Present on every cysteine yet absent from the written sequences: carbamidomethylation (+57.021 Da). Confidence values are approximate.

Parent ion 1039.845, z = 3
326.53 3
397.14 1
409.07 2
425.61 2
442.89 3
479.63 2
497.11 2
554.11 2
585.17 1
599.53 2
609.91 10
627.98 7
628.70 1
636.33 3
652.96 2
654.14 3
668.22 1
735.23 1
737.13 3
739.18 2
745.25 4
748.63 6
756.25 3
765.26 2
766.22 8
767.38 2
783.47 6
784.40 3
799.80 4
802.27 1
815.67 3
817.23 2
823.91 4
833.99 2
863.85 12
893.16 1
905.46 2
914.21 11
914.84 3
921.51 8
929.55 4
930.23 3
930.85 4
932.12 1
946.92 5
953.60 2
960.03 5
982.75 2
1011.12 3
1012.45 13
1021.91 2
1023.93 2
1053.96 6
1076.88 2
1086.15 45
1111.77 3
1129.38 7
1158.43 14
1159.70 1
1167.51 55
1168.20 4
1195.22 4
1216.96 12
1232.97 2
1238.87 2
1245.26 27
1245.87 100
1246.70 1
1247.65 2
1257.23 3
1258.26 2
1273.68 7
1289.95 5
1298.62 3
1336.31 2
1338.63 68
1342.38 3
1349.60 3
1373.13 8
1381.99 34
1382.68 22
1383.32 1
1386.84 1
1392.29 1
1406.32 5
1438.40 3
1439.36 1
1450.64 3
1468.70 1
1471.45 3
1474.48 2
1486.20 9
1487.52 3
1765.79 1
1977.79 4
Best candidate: GLALSWGVYPFVTEKPDSTDEM(ox)M(ox)ELAAK, very high
Bonds covered: 10 of 27
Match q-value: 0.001
Source protein: Pyruvate kinase (C8U37_10753, A0A2T5ILI6)
Protein's organism: Trichococcus patagoniensis
Order taken from the database: G1-L4, P10-V12, E14-A26
Fragment assignments: 863.85 [y15^2], 914.21 [y16^2], 609.91 [y16^3], 1086.15 [y19^2], 1167.51 [y20^2], 1216.96 [y21^2], 1245.87 [y22^2], 1338.63 [y23^2], 1381.99 [y24^2], 1450.64 [b26^2], 1486.20 [b27^2], 1158.43 [y20-18^2], 1373.13 [y24-18^2], 929.55 [b9-18]

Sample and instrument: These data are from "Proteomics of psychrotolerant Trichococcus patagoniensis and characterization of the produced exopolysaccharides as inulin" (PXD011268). This sample is of Trichococcus patagoniensis origin. Recorded for this sample: strain: DSM 18806T; material: cells; treatment: growth at 0 °C; extract: French press lysate, in-gel tryptic digest; fraction: gel slice b. Digest: trypsin. Which instrument and fragmentation? LTQ Orbitrap and CID. Expect fragment mass errors of up to 0.5 m/z.